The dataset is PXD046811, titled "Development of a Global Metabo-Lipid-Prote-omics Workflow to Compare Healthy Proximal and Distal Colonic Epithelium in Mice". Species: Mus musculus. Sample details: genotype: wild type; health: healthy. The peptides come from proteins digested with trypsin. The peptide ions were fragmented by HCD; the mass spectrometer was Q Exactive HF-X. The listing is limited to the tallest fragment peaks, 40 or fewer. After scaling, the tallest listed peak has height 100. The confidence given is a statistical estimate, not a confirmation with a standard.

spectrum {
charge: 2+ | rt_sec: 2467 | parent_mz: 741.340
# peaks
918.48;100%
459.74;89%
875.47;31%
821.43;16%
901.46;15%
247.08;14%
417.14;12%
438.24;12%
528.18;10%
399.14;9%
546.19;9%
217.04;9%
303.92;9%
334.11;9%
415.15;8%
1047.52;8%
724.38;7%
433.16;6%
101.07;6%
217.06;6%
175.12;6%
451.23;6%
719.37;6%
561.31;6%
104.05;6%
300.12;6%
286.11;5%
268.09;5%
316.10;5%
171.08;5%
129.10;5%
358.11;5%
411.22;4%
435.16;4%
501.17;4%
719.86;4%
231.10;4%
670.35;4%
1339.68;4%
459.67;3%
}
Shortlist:
  MDSTEPPYSQK(+43.01)R | 90%
Mods: carbamylation on K11 | Molecular formula: C61H96N18O23S | Calculated mass: 1480.6616 Da | Share of listed intensity explained: 69% | Bonds covered: 8 of 11 | Protein: Elongation factor 1-alpha 1 (Eef1a1, P10126) | Position in protein: 155-166 | Protein's organism: Mus musculus
Matched peaks: 101.07 (immonium Q) | 104.05 (immonium M) | 175.12 (y1) | 231.10 (internal TE) | 247.08 (b2) | 316.10 (b3-H2O) | 334.11 (b3) | 411.22 (y6++) | 417.14 (b4-H2O) | 433.16 (internal DSTE) | 435.16 (b4) | 451.23 (y7-NH3++) | 459.74 (y7++) | 546.19 (b5-H2O) | 561.31 (y4) | 724.38 (y5) | 821.43 (y6) | 901.46 (y7-NH3) | 918.48 (y7) | 1047.52 (y8)